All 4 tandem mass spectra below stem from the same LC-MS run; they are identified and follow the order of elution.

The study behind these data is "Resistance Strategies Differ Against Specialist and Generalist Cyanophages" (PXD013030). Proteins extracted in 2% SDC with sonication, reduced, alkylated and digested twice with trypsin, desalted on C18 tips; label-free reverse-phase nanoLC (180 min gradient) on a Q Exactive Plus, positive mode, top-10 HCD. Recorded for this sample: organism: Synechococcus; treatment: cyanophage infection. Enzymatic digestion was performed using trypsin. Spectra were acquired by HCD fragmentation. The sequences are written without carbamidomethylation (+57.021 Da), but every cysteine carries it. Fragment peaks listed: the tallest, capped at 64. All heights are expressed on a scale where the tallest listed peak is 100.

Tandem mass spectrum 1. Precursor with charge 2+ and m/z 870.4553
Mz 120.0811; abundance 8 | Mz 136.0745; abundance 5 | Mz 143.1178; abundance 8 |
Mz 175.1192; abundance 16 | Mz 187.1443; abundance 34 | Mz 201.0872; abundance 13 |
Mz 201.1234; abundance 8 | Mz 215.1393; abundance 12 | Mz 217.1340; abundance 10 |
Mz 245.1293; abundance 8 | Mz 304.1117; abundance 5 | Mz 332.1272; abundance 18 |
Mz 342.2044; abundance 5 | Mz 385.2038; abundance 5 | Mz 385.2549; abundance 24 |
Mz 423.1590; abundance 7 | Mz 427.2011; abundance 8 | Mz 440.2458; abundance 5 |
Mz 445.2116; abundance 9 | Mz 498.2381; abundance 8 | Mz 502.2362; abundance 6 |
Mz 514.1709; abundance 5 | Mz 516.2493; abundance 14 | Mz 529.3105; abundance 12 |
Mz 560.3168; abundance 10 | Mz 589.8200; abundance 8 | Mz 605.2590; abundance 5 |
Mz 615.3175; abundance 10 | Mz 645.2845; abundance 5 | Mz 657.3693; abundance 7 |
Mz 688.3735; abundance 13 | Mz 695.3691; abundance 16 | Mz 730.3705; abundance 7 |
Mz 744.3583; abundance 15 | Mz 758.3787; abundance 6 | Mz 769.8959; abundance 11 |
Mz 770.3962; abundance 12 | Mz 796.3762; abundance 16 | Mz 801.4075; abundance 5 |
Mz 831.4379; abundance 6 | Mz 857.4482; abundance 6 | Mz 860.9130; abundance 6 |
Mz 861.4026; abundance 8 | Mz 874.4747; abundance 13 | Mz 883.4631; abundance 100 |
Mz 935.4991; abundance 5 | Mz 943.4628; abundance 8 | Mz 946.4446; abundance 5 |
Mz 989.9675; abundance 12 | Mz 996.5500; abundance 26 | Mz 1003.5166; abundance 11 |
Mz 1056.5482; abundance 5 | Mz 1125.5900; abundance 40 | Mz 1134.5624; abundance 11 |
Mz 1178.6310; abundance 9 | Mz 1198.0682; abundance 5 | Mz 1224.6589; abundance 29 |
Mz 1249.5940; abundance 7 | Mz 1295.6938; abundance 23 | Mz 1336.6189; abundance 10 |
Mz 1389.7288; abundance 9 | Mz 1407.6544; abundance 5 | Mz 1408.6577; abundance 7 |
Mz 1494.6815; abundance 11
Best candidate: EAMLAVEIPEQPGSLR
Estimated confidence: 99%
Alternative assignments: none in contention
Bonds covered: 10 of 15 | Residues the ladder does not order: E1-A2, P9-E10, P12-L15
Peak assignments:
Mz 120.0811; abundance 8; ann unassigned | Mz 136.0745; abundance 5; ann unassigned | Mz 143.1178; abundance 8; ann unassigned |
Mz 175.1192; abundance 16; ann y1 | Mz 187.1443; abundance 34; ann unassigned | Mz 201.0872; abundance 13; ann b2 |
Mz 201.1234; abundance 8; ann internal SL | Mz 215.1393; abundance 12; ann unassigned | Mz 217.1340; abundance 10; ann unassigned |
Mz 245.1293; abundance 8; ann unassigned | Mz 304.1117; abundance 5; ann unassigned | Mz 332.1272; abundance 18; ann b3 |
Mz 342.2044; abundance 5; ann internal VEI | Mz 385.2038; abundance 5; ann unassigned | Mz 385.2549; abundance 24; ann unassigned |
Mz 423.1590; abundance 7; ann unassigned | Mz 427.2011; abundance 8; ann b4-H2O | Mz 440.2458; abundance 5; ann unassigned |
Mz 445.2116; abundance 9; ann b4 | Mz 498.2381; abundance 8; ann b5-H2O | Mz 502.2362; abundance 6; ann unassigned |
Mz 514.1709; abundance 5; ann unassigned | Mz 516.2493; abundance 14; ann b5 | Mz 529.3105; abundance 12; ann y5 |
Mz 560.3168; abundance 10; ann unassigned | Mz 589.8200; abundance 8; ann unassigned | Mz 605.2590; abundance 5; ann unassigned |
Mz 615.3175; abundance 10; ann b6 | Mz 645.2845; abundance 5; ann unassigned | Mz 657.3693; abundance 7; ann y6 |
Mz 688.3735; abundance 13; ann unassigned | Mz 695.3691; abundance 16; ann unassigned | Mz 730.3705; abundance 7; ann unassigned |
Mz 744.3583; abundance 15; ann b7 | Mz 758.3787; abundance 6; ann unassigned | Mz 769.8959; abundance 11; ann unassigned |
Mz 770.3962; abundance 12; ann unassigned | Mz 796.3762; abundance 16; ann unassigned | Mz 801.4075; abundance 5; ann unassigned |
Mz 831.4379; abundance 6; ann unassigned | Mz 857.4482; abundance 6; ann b8 | Mz 860.9130; abundance 6; ann unassigned |
Mz 861.4026; abundance 8; ann unassigned | Mz 874.4747; abundance 13; ann unassigned | Mz 883.4631; abundance 100; ann y8 |
Mz 935.4991; abundance 5; ann unassigned | Mz 943.4628; abundance 8; ann unassigned | Mz 946.4446; abundance 5; ann unassigned |
Mz 989.9675; abundance 12; ann unassigned | Mz 996.5500; abundance 26; ann y9 | Mz 1003.5166; abundance 11; ann unassigned |
Mz 1056.5482; abundance 5; ann unassigned | Mz 1125.5900; abundance 40; ann y10 | Mz 1134.5624; abundance 11; ann unassigned |
Mz 1178.6310; abundance 9; ann unassigned | Mz 1198.0682; abundance 5; ann unassigned | Mz 1224.6589; abundance 29; ann y11 |
Mz 1249.5940; abundance 7; ann unassigned | Mz 1295.6938; abundance 23; ann y12 | Mz 1336.6189; abundance 10; ann unassigned |
Mz 1389.7288; abundance 9; ann unassigned | Mz 1407.6544; abundance 5; ann unassigned | Mz 1408.6577; abundance 7; ann unassigned |
Mz 1494.6815; abundance 11; ann unassigned
Likely also present: FPSASDMESVQGSIQR [z=2] - 245.1293 = b2; 560.3168 = y5; 605.2590 = b6; 688.3735 = y6; 874.4747 = y8; 1003.5166 = y9; 1134.5624 = y10; 1336.6189 = y12; 1407.6544 = y13; 1494.6815 = y14

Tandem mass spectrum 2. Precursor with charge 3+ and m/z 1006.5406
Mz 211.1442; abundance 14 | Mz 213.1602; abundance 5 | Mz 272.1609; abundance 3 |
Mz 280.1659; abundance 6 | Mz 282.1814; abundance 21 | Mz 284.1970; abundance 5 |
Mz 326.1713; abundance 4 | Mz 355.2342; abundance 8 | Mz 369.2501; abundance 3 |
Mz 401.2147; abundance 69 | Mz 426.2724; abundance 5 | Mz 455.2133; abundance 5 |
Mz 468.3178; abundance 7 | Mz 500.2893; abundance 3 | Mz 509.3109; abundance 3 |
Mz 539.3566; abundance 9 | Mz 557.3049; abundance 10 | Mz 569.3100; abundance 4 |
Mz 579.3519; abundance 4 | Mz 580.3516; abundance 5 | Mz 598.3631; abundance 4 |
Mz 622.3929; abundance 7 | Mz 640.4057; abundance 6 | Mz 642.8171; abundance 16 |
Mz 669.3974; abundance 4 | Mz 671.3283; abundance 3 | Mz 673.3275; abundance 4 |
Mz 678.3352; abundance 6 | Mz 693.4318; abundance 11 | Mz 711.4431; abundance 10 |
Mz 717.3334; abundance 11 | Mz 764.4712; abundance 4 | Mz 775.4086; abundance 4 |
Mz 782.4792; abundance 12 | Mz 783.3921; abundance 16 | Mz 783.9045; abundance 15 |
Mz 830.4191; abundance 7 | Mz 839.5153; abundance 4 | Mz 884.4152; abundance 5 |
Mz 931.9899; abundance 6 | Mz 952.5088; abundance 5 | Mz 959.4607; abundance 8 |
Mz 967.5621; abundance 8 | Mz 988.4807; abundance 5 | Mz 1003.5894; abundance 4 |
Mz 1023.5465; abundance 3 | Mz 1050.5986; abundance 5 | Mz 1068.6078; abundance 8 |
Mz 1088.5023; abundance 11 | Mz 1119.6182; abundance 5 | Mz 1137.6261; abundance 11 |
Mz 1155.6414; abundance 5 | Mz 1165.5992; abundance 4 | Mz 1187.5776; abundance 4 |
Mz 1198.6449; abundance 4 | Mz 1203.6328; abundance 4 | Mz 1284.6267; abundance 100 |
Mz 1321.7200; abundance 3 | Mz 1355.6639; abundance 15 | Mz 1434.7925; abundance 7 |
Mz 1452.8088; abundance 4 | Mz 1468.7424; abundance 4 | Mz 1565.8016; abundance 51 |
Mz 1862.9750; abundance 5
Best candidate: LVAALATAAGQTSPSLPLAPVEELCGVPER
Estimated confidence: 99%
Alternative assignments: none in contention
Bonds covered: 22 of 29 | Residues the ladder does not order: L1-V2, G10-Q11, P14-L16, G26-V27, P28-R30
Peak assignments:
Mz 211.1442; abundance 14; ann internal LP | Mz 213.1602; abundance 5; ann b2 | Mz 272.1609; abundance 3; ann unassigned |
Mz 280.1659; abundance 6; ann unassigned | Mz 282.1814; abundance 21; ann internal PLA | Mz 284.1970; abundance 5; ann b3 |
Mz 326.1713; abundance 4; ann internal PVE | Mz 355.2342; abundance 8; ann b4 | Mz 369.2501; abundance 3; ann unassigned |
Mz 401.2147; abundance 69; ann y3 | Mz 426.2724; abundance 5; ann unassigned | Mz 455.2133; abundance 5; ann internal PVEE |
Mz 468.3178; abundance 7; ann b5 | Mz 500.2893; abundance 3; ann unassigned | Mz 509.3109; abundance 3; ann unassigned |
Mz 539.3566; abundance 9; ann b6 | Mz 557.3049; abundance 10; ann y5 | Mz 569.3100; abundance 4; ann unassigned |
Mz 579.3519; abundance 4; ann internal PSLPLA | Mz 580.3516; abundance 5; ann unassigned | Mz 598.3631; abundance 4; ann unassigned |
Mz 622.3929; abundance 7; ann b7-H2O | Mz 640.4057; abundance 6; ann b7 | Mz 642.8171; abundance 16; ann y11 2+ |
Mz 669.3974; abundance 4; ann unassigned | Mz 671.3283; abundance 3; ann unassigned | Mz 673.3275; abundance 4; ann unassigned |
Mz 678.3352; abundance 6; ann y12 2+ | Mz 693.4318; abundance 11; ann b8-H2O | Mz 711.4431; abundance 10; ann b8 |
Mz 717.3334; abundance 11; ann y6 | Mz 764.4712; abundance 4; ann b9-H2O | Mz 775.4086; abundance 4; ann unassigned |
Mz 782.4792; abundance 12; ann b9 | Mz 783.3921; abundance 16; ann unassigned | Mz 783.9045; abundance 15; ann unassigned |
Mz 830.4191; abundance 7; ann y7 | Mz 839.5153; abundance 4; ann unassigned | Mz 884.4152; abundance 5; ann unassigned |
Mz 931.9899; abundance 6; ann y17 2+ | Mz 952.5088; abundance 5; ann unassigned | Mz 959.4607; abundance 8; ann y8 |
Mz 967.5621; abundance 8; ann b11 | Mz 988.4807; abundance 5; ann unassigned | Mz 1003.5894; abundance 4; ann unassigned |
Mz 1023.5465; abundance 3; ann unassigned | Mz 1050.5986; abundance 5; ann b12-H2O | Mz 1068.6078; abundance 8; ann b12 |
Mz 1088.5023; abundance 11; ann y9 | Mz 1119.6182; abundance 5; ann unassigned | Mz 1137.6261; abundance 11; ann b13-H2O |
Mz 1155.6414; abundance 5; ann b13 | Mz 1165.5992; abundance 4; ann unassigned | Mz 1187.5776; abundance 4; ann y10 |
Mz 1198.6449; abundance 4; ann unassigned | Mz 1203.6328; abundance 4; ann unassigned | Mz 1284.6267; abundance 100; ann y11 |
Mz 1321.7200; abundance 3; ann b15-H2O | Mz 1355.6639; abundance 15; ann y12 | Mz 1434.7925; abundance 7; ann b16-H2O |
Mz 1452.8088; abundance 4; ann b16 | Mz 1468.7424; abundance 4; ann y13 | Mz 1565.8016; abundance 51; ann y14 |
Mz 1862.9750; abundance 5; ann y17

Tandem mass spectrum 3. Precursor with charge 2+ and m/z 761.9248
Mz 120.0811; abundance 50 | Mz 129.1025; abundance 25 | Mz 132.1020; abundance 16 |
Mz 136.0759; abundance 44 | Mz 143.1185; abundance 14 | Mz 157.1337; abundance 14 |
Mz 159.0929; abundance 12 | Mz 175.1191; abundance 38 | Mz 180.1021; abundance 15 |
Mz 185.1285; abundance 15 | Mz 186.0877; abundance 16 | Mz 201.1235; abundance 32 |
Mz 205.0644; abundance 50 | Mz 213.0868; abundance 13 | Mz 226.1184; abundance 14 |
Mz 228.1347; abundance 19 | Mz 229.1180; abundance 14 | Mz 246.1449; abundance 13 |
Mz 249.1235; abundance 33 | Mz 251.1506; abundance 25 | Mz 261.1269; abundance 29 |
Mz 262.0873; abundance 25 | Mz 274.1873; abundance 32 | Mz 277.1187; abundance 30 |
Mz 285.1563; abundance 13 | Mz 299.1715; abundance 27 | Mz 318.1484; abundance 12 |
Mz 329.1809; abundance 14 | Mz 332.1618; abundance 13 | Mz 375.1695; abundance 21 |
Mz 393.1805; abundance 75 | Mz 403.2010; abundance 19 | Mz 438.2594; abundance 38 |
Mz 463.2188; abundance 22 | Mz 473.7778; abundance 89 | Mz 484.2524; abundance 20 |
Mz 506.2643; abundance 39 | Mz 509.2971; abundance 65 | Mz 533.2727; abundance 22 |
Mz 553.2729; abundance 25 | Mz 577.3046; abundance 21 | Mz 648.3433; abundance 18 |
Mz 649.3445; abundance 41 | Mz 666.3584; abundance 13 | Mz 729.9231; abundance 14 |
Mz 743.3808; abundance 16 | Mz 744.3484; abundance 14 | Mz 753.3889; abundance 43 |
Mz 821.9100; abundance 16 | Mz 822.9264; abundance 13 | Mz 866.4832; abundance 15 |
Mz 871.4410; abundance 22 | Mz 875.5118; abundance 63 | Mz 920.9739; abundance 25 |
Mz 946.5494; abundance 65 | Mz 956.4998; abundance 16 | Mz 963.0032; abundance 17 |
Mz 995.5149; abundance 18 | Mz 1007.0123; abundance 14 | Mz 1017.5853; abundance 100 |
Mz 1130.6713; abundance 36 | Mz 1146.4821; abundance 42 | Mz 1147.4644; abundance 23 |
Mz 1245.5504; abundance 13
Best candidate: LHAQQALLAALM[Oxidation]GGL
Estimated confidence: 99%
Alternative assignments: none in contention
Bonds covered: 8 of 14 | Residues the ladder does not order: L1-H2, A3-A6
Peak assignments:
Mz 120.0811; abundance 50; ann unassigned | Mz 129.1025; abundance 25; ann unassigned | Mz 132.1020; abundance 16; ann y1 |
Mz 136.0759; abundance 44; ann unassigned | Mz 143.1185; abundance 14; ann unassigned | Mz 157.1337; abundance 14; ann unassigned |
Mz 159.0929; abundance 12; ann unassigned | Mz 175.1191; abundance 38; ann unassigned | Mz 180.1021; abundance 15; ann unassigned |
Mz 185.1285; abundance 15; ann unassigned | Mz 186.0877; abundance 16; ann unassigned | Mz 201.1235; abundance 32; ann unassigned |
Mz 205.0644; abundance 50; ann unassigned | Mz 213.0868; abundance 13; ann unassigned | Mz 226.1184; abundance 14; ann unassigned |
Mz 228.1347; abundance 19; ann y3-H2O | Mz 229.1180; abundance 14; ann unassigned | Mz 246.1449; abundance 13; ann y3 |
Mz 249.1235; abundance 33; ann unassigned | Mz 251.1506; abundance 25; ann b2 | Mz 261.1269; abundance 29; ann unassigned |
Mz 262.0873; abundance 25; ann internal M[Oxidation]GG | Mz 274.1873; abundance 32; ann unassigned | Mz 277.1187; abundance 30; ann unassigned |
Mz 285.1563; abundance 13; ann unassigned | Mz 299.1715; abundance 27; ann unassigned | Mz 318.1484; abundance 12; ann internal LM[Oxidation]G |
Mz 329.1809; abundance 14; ann y4-CH4SO | Mz 332.1618; abundance 13; ann internal ALM[Oxidation] | Mz 375.1695; abundance 21; ann y4-H2O |
Mz 393.1805; abundance 75; ann y4 | Mz 403.2010; abundance 19; ann internal AALM[Oxidation] | Mz 438.2594; abundance 38; ann b8 2+ |
Mz 463.2188; abundance 22; ann unassigned | Mz 473.7778; abundance 89; ann b9 2+ | Mz 484.2524; abundance 20; ann unassigned |
Mz 506.2643; abundance 39; ann y5 | Mz 509.2971; abundance 65; ann b10 2+ | Mz 533.2727; abundance 22; ann unassigned |
Mz 553.2729; abundance 25; ann unassigned | Mz 577.3046; abundance 21; ann y6 | Mz 648.3433; abundance 18; ann y7 |
Mz 649.3445; abundance 41; ann b6 | Mz 666.3584; abundance 13; ann unassigned | Mz 729.9231; abundance 14; ann precursor-CH4SO 2+ |
Mz 743.3808; abundance 16; ann unassigned | Mz 744.3484; abundance 14; ann unassigned | Mz 753.3889; abundance 43; ann unassigned |
Mz 821.9100; abundance 16; ann unassigned | Mz 822.9264; abundance 13; ann unassigned | Mz 866.4832; abundance 15; ann unassigned |
Mz 871.4410; abundance 22; ann unassigned | Mz 875.5118; abundance 63; ann b8 | Mz 920.9739; abundance 25; ann unassigned |
Mz 946.5494; abundance 65; ann b9 | Mz 956.4998; abundance 16; ann unassigned | Mz 963.0032; abundance 17; ann unassigned |
Mz 995.5149; abundance 18; ann unassigned | Mz 1007.0123; abundance 14; ann unassigned | Mz 1017.5853; abundance 100; ann b10 |
Mz 1130.6713; abundance 36; ann b11 | Mz 1146.4821; abundance 42; ann unassigned | Mz 1147.4644; abundance 23; ann unassigned |
Mz 1245.5504; abundance 13; ann unassigned

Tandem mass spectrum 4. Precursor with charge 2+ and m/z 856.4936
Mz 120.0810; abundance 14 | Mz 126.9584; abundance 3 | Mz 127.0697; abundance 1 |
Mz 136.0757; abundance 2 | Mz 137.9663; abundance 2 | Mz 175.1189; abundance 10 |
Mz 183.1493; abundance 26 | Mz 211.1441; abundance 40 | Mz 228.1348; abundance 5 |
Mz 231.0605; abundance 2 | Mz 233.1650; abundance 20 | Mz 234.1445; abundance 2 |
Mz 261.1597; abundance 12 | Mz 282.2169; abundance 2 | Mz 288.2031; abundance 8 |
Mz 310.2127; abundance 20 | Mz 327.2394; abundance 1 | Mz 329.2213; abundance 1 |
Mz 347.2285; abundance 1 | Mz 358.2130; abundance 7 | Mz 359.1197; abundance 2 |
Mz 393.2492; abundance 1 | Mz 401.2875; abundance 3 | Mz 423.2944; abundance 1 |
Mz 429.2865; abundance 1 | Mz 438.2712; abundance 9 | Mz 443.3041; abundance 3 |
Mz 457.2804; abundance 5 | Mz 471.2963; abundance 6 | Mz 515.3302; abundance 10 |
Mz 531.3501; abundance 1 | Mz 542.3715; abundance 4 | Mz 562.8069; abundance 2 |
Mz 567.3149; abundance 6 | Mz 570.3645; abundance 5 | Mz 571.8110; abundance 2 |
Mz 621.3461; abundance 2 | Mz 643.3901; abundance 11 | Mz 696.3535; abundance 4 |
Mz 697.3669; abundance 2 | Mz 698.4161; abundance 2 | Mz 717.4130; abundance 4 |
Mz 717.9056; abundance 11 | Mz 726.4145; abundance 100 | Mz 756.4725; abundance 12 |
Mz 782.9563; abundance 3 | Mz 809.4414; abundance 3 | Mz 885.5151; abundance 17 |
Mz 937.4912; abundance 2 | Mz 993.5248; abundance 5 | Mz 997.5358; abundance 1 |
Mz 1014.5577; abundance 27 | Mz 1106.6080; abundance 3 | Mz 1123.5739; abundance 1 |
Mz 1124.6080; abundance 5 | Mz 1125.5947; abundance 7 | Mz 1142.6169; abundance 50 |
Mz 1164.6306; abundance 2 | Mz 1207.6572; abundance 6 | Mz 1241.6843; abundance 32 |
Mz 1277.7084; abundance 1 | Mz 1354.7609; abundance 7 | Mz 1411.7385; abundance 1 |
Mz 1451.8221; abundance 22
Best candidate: FLPLVQEELQNLLR
Estimated confidence: 99%
Alternative assignments: none in contention
Bonds covered: 13 of 13 | Residues the ladder does not order: none
Peak assignments:
Mz 120.0810; abundance 14; ann F immonium | Mz 126.9584; abundance 3; ann unassigned | Mz 127.0697; abundance 1; ann unassigned |
Mz 136.0757; abundance 2; ann unassigned | Mz 137.9663; abundance 2; ann unassigned | Mz 175.1189; abundance 10; ann y1 |
Mz 183.1493; abundance 26; ann internal LP-CO | Mz 211.1441; abundance 40; ann internal LP | Mz 228.1348; abundance 5; ann internal VQ |
Mz 231.0605; abundance 2; ann unassigned | Mz 233.1650; abundance 20; ann a2 | Mz 234.1445; abundance 2; ann unassigned |
Mz 261.1597; abundance 12; ann b2 | Mz 282.2169; abundance 2; ann unassigned | Mz 288.2031; abundance 8; ann y2 |
Mz 310.2127; abundance 20; ann internal PLV | Mz 327.2394; abundance 1; ann unassigned | Mz 329.2213; abundance 1; ann unassigned |
Mz 347.2285; abundance 1; ann unassigned | Mz 358.2130; abundance 7; ann b3 | Mz 359.1197; abundance 2; ann unassigned |
Mz 393.2492; abundance 1; ann unassigned | Mz 401.2875; abundance 3; ann y3 | Mz 423.2944; abundance 1; ann internal LPLV |
Mz 429.2865; abundance 1; ann unassigned | Mz 438.2712; abundance 9; ann internal PLVQ | Mz 443.3041; abundance 3; ann a4 |
Mz 457.2804; abundance 5; ann unassigned | Mz 471.2963; abundance 6; ann b4 | Mz 515.3302; abundance 10; ann y4 |
Mz 531.3501; abundance 1; ann unassigned | Mz 542.3715; abundance 4; ann a5 | Mz 562.8069; abundance 2; ann y9-H2O 2+ |
Mz 567.3149; abundance 6; ann internal PLVQE | Mz 570.3645; abundance 5; ann b5 | Mz 571.8110; abundance 2; ann y9 2+ |
Mz 621.3461; abundance 2; ann y10 2+ | Mz 643.3901; abundance 11; ann y5 | Mz 696.3535; abundance 4; ann internal PLVQEE |
Mz 697.3669; abundance 2; ann unassigned | Mz 698.4161; abundance 2; ann unassigned | Mz 717.4130; abundance 4; ann y12-H2O 2+ |
Mz 717.9056; abundance 11; ann y12-NH3 2+ | Mz 726.4145; abundance 100; ann y12 2+ | Mz 756.4725; abundance 12; ann y6 |
Mz 782.9563; abundance 3; ann y13 2+ | Mz 809.4414; abundance 3; ann unassigned | Mz 885.5151; abundance 17; ann y7 |
Mz 937.4912; abundance 2; ann unassigned | Mz 993.5248; abundance 5; ann unassigned | Mz 997.5358; abundance 1; ann y8-NH3 |
Mz 1014.5577; abundance 27; ann y8 | Mz 1106.6080; abundance 3; ann unassigned | Mz 1123.5739; abundance 1; ann unassigned |
Mz 1124.6080; abundance 5; ann y9-H2O | Mz 1125.5947; abundance 7; ann y9-NH3 | Mz 1142.6169; abundance 50; ann y9 |
Mz 1164.6306; abundance 2; ann unassigned | Mz 1207.6572; abundance 6; ann unassigned | Mz 1241.6843; abundance 32; ann y10 |
Mz 1277.7084; abundance 1; ann unassigned | Mz 1354.7609; abundance 7; ann y11 | Mz 1411.7385; abundance 1; ann unassigned |
Mz 1451.8221; abundance 22; ann y12